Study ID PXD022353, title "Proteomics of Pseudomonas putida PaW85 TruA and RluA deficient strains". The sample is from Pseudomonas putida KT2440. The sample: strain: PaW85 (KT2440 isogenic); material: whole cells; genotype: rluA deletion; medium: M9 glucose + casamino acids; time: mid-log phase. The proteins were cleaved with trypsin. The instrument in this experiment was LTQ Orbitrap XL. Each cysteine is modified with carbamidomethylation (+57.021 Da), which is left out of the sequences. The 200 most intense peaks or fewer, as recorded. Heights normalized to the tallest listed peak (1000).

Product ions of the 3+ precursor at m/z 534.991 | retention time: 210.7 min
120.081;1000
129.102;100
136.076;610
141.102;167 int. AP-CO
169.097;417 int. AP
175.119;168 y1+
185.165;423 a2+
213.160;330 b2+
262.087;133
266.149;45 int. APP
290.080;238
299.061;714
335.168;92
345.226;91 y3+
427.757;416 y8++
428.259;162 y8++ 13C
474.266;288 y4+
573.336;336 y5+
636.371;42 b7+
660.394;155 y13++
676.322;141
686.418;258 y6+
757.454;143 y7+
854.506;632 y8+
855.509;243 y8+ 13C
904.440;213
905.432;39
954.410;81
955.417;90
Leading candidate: VLAPPASLPALVEAVR (0.99)
Intensity explained: 56%
Bond coverage: 10 of 15
Protein: P-type Cu(+) transporter (cadA-II, Q88QA8)